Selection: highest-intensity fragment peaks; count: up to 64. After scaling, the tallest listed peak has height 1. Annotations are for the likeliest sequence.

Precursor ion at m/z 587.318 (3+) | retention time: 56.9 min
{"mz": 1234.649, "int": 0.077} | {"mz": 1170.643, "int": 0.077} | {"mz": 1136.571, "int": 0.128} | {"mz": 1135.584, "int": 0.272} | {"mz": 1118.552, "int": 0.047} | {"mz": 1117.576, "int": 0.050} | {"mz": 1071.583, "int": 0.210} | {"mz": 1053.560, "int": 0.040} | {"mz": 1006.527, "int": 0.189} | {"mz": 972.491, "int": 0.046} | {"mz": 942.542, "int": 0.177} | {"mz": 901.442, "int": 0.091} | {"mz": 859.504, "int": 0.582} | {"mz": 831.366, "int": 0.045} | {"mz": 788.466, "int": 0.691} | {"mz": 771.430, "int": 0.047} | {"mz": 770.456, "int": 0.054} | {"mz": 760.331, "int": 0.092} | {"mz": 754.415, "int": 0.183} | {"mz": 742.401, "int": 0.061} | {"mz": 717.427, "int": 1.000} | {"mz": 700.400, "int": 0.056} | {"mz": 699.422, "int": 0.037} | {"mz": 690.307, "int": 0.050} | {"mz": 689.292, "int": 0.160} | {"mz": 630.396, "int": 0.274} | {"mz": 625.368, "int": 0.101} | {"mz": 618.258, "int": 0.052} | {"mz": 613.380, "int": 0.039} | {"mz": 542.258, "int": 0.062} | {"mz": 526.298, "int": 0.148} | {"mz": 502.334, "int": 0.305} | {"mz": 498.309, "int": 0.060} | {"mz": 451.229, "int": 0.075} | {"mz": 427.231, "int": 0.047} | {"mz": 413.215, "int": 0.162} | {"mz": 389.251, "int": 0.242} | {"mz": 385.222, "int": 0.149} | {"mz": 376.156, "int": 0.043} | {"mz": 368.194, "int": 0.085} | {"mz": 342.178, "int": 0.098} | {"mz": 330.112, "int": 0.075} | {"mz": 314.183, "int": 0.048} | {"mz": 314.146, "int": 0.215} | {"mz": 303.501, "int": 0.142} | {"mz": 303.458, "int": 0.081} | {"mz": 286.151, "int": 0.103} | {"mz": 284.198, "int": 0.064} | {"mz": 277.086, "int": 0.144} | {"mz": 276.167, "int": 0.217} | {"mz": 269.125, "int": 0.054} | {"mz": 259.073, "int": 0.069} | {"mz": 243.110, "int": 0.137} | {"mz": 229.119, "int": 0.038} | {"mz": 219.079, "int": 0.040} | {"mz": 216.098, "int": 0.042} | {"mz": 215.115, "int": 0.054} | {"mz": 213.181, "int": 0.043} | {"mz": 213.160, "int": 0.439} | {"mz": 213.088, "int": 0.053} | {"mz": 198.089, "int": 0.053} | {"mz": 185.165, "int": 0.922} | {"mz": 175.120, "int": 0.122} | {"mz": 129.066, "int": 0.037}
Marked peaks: 175.120 y1 +R, 276.167 y2 +T, 389.251 y3 +L, 502.334 y4 +L, 630.396 y5 +Q, 717.427 y6 +S, 788.466 y7 +A, 859.504 y8 +A, 1006.527 y9 +M[Oxidation], 1135.584 y10 +E, 1234.649 y11 +V, 213.160 b2 +LV, 284.198 b3 +A, 526.298 b7, 625.368 b8 +V, 754.415 b9 +E, 901.442 b10 +M[Oxidation], 972.491 b11 +A, 699.422 y6-H2O, 700.400 y6-NH3, 770.456 y7-H2O, 771.430 y7-NH3, 942.542 y9-CH4SO, 1071.583 y10-CH4SO, 1117.576 y10-H2O, 1118.552 y10-NH3, 1170.643 y11-CH4SO, 185.165 a2, 129.066 int AG, 198.089 int SQ-H2O, 216.098 int SQ, 219.079 int M[Oxidation]A, 229.119 int VE, 243.110 int AGGG, 259.073 int EM[Oxidation]-H2O, 277.086 int EM[Oxidation], 376.156 int VEM[Oxidation]
Candidate sequences:
  LVAGGGAVEM[Oxidation]AASQLLTR [confident, 99%]
Molecular formula: C74H130N22O25S
Theoretical neutral mass: 1758.9298 Da
Intensity explained: 76%
Backbone bonds with an ion: 13 of 17
Organism: Drosophila melanogaster
Stretches of unproven order: L1-V2, G4-A7

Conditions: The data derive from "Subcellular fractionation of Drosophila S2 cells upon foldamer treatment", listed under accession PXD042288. The sample material stems from Drosophila melanogaster. Sample details: material: cultured cells; medium: Schneider's Drosophila medium; time: 48 h. Digestion protease: trypsin. Setup: Q Exactive HF, HCD.